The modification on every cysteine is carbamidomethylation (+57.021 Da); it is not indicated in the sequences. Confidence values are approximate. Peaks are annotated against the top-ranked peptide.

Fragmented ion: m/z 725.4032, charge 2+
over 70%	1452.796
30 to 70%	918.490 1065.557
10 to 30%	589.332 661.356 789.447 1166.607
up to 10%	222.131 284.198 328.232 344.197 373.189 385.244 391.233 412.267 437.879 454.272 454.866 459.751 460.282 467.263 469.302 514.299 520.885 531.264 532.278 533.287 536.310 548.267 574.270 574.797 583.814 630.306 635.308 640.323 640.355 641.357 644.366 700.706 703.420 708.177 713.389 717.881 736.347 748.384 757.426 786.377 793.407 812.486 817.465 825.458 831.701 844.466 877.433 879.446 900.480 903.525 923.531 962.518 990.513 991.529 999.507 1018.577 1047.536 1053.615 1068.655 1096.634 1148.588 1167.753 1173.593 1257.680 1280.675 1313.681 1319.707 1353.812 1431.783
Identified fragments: 918.490: y_7, 1065.557: y_8, 1166.607: y_9, 789.447: y_6, 589.332: y_4, 661.356: b_6, 460.282: y_3, 583.814: y_9^2, 385.244: b_4, 284.198: b_3, 574.797: y_9-18^2, 900.480: y_7-18, 1148.588: y_9-18, 748.384: b_7, 514.299: b_5-18, 640.355: y_10^2, 1257.680: b_11-18, 533.287: y_8^2, 459.751: y_7^2, 962.518: a_9, 1047.536: y_8-18, 990.513: b_9
Best match: GLITFESLEK[+86.0368]AR
Certainty: 0.80
Close rivals: none close

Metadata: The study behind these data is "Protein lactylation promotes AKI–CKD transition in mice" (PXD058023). Species sampled: Mus musculus. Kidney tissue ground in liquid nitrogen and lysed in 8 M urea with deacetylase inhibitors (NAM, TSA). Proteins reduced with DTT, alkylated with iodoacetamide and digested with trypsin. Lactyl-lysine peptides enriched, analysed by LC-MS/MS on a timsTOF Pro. Conditions of this sample: material: kidney. Protease: trypsin. The instrument was timsTOF Pro. Multiply charged fragments may be listed at their singly charged m/z, since the data were charge-deconvoluted.